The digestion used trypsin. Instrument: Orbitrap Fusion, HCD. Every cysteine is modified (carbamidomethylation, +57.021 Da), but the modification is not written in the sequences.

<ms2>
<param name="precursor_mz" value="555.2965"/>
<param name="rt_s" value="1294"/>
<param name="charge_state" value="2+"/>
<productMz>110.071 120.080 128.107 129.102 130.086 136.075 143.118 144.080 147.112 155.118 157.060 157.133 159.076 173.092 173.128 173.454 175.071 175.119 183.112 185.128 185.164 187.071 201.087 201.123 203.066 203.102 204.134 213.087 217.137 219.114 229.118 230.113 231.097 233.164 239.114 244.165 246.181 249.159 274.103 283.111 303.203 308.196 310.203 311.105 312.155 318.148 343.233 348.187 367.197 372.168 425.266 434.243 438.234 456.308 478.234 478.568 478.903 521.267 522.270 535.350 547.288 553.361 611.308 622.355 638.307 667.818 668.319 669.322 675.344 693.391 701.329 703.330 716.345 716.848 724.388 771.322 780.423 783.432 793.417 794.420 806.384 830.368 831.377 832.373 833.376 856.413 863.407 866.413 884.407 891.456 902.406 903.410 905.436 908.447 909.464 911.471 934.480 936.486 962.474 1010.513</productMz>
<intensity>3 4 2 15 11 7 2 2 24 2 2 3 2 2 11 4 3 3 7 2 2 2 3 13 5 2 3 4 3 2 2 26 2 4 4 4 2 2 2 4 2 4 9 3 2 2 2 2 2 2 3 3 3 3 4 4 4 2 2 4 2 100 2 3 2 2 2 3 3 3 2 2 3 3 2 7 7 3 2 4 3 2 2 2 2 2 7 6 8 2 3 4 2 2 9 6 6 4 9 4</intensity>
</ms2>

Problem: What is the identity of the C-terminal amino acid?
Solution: Lysine, i.e. K.

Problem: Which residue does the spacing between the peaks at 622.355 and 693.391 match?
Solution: Gap of 71.036 observed, consistent with residue mass 71.037 for alanine (A).

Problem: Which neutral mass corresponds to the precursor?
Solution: First m/z − 1.00728, then × 2: 1108.578 Da.

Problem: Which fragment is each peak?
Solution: y1 (147.11) | y3 (367.20) | y4 (438.23) | y6 (622.36) | y7 (693.39) | y8 (780.42) | y9 (909.46) | y10 (1010.51) | b2 (201.12) | y1-18 (129.10) | y1-17 (130.09) | y9-18 (891.46) | b2-18 (183.11) | b3-18 (312.16) | a2 (173.13) | internal-SAA (230.11) | immonium Y (136.08)

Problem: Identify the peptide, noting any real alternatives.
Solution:
- VTESAALAGYK (prob. 0.99)